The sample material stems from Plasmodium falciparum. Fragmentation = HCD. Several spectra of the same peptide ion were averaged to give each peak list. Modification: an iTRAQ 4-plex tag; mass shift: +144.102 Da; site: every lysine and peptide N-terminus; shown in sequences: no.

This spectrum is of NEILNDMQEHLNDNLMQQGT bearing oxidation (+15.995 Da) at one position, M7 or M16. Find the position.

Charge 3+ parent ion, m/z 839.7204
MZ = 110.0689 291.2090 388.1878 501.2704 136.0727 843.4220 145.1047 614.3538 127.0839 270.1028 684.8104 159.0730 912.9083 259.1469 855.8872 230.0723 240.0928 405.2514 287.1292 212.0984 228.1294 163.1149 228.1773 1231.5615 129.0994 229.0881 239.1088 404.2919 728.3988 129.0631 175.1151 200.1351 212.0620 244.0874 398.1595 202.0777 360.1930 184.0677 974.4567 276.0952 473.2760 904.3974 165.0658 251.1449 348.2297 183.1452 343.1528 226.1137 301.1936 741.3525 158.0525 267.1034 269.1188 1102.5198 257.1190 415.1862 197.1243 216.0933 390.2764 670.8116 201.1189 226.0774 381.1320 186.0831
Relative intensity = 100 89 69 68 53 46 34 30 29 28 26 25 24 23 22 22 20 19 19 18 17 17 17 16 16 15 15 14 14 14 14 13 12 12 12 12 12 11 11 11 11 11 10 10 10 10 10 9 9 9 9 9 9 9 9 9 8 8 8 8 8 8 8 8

On the basis of b10²⁺ at 684.8104, b13²⁺ at 855.8872 and b14²⁺ at 912.9083, the site that fits is M16, not M7. The position is M16, as in NEILNDMQEHLNDNLM[+15.9949]QQGT.

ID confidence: high, 99%
Peak identities: 110.07: imm H, 145.10: cleaved tag, 159.07: y2-H2O, 186.08: QG internal, 200.14: LN-CO internal, 202.08: ND-CO internal, 228.13: LN internal, 230.07: ND internal, 239.11: EH-CO internal, 251.14: HL internal, 257.12: QQ internal, 259.15: b1, 267.10: EH internal, 276.10: M[+15.9949]Q internal, 287.13: y3-H2O, 343.15: LND internal, 360.19: a2, 388.19: b2, 415.19: y4-H2O, 473.28: a3, 501.27: b3, 614.35: b4, 684.81: b10²⁺, 728.40: b5, 741.35: b11²⁺, 843.42: b6, 855.89: b13²⁺, 912.91: b14²⁺, 974.46: b7, 1102.52: b8, 1231.56: b9